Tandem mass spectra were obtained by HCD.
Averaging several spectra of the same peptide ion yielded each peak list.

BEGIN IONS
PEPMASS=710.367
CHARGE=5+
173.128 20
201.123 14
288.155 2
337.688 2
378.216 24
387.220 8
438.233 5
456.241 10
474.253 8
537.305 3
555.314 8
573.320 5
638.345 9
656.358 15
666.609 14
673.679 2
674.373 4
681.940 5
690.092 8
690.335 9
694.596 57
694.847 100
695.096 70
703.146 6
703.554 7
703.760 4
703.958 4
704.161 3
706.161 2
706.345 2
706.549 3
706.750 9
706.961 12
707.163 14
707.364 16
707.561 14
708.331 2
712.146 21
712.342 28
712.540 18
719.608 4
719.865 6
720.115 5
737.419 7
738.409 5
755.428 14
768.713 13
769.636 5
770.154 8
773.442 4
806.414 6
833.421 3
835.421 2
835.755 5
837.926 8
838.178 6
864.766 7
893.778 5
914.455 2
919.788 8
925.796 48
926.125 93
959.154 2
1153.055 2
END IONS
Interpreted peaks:
456.24	y12³⁺
768.71	y20³⁺
806.41	y21³⁺ +L
835.42	y22³⁺ +S
925.80	y25³⁺ +PSS
201.12	b2 +SL
288.16	b3 +S
474.25	b5 +SV
573.32	b6 +V
674.37	b7 +T
773.44	b8 +V
919.79	b26³⁺
387.22	y7-H2O²⁺
555.31	b6-H2O
656.36	b7-H2O
755.43	b8-H2O
173.13	a2
706.75	p-H2O⁵⁺
706.96	p-NH3⁵⁺
707.16	p-NH3⁵⁺ M+1
707.36	p-NH3⁵⁺ M+2
707.56	p-NH3⁵⁺ M+3
835.76	y22³⁺ M+1
926.13	y25³⁺ M+1
Candidates, best first: {"SLSSVVTVPSSSLGTQTYIC(cam)NVNHKPSNTKVDK": "90%"}
Modifications: carbamidomethylation on C20
Formula: C151H251N43O53S
Calculated mass: 3546.7988 Da